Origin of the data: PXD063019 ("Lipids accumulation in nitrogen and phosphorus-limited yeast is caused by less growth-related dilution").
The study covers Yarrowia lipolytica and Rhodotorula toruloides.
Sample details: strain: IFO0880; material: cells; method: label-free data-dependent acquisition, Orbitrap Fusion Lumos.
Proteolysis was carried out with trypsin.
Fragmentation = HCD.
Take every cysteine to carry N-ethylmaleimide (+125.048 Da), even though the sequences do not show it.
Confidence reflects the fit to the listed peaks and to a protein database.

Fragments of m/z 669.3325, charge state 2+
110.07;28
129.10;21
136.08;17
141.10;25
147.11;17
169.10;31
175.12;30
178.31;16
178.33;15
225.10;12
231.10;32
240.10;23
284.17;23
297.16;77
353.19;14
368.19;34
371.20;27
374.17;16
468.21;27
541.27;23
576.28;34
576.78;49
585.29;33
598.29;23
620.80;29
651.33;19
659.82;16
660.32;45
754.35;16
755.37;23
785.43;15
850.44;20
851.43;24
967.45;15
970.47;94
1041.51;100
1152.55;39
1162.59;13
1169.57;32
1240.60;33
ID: PAQAGQDWLSHK
ID confidence: 0.99
Molecular formula: C59H88N18O18
Theoretical neutral mass: 1336.6524 Da
Mass error: -1.5 ppm
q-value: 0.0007
Matched peaks: 110.07 -> imm. H | 129.10 -> y1-H2O | 141.10 -> a2 | 147.11 -> y1 | 169.10 -> b2 | 225.10 -> SH internal | 284.17 -> y2 | 297.16 -> b3 | 353.19 -> y3-H2O | 368.19 -> b4 | 371.20 -> y3 | 576.28 -> y10-H2O++ | 576.78 -> y10-NH3++ | 585.29 -> y10++ | 620.80 -> y11++ | 660.32 -> precursor-H2O++ | 967.45 -> b9 | 970.47 -> y8 | 1041.51 -> y9 | 1152.55 -> y10-NH3 | 1169.57 -> y10 | 1240.60 -> y11